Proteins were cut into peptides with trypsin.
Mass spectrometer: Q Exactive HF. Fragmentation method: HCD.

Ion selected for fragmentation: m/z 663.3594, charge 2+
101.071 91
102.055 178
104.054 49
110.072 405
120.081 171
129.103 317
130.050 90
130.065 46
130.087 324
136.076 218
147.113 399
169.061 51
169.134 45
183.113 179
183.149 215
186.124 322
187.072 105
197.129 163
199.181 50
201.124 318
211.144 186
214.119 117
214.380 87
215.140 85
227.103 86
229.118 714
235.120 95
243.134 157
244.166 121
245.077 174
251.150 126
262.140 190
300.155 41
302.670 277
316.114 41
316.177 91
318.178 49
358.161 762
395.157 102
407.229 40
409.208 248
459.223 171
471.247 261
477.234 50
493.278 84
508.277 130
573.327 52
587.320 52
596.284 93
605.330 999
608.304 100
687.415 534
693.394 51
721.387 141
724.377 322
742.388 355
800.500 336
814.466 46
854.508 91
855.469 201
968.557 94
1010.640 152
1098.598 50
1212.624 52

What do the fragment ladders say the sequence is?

Precursor record: m/z 663.3594 | charge 2+ | neutral mass 1324.704 Da.

Start at 19.018 (water plus a proton) and follow the y series from the C-terminus:
y1 147.113: +128.095 = K
y2 262.140: +115.027 = D
y3 409.208: +147.068 = F
y4 508.277: +99.069 = V
y5 605.330: +97.053 = P
y6 742.388: +137.058 = H
y7 855.469: +113.081 = L/I
y8 968.557: +113.088 = L/I
y10 1212.624: +244.067 = tentatively D + E, order unknown
Beyond the last y ion, up to the whole peptide (MH+): 113.09 = L/I

b series, N-terminal residue first, counted from a proton (1.007):
b2 229.118: +228.111 = tentatively D + L/I, or E + V, or M + P, order unknown
b3 358.161: +129.043 = E
b4 471.247: +113.086 = L/I
b6 721.387: +250.140 = tentatively H + L/I, order unknown

Joining the ladders at b 229.118 and y 1212.624: 115.02 = D

So the match is LDELLHPVFDK, and its mass works out to 1324.703 Da. The mass differences alone cannot distinguish L from I.

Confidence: 99%
Labelled peaks: 102.055 immonium E | 110.072 immonium H | 120.081 immonium F | 129.103 y1-H2O | 130.087 y1-NH3 | 147.113 y1 | 169.134 int(PV-CO) | 197.129 int(PV) | 201.124 a2 | 215.140 int(EL-CO) | 229.118 b2 | 235.120 int(HP) | 243.134 int(EL) | 245.077 int(DE) | 251.150 int(LH) | 262.140 y2 | 358.161 b3 | 409.208 y3 | 459.223 int(PVFD) | 471.247 b4 | 493.278 int(ELLH) | 508.277 y4 | 587.320 y5-H2O | 605.330 y5 | 693.394 a6 | 721.387 b6 | 724.377 y6-H2O | 742.388 y6 | 855.469 y7 | 968.557 y8 | 1212.624 y10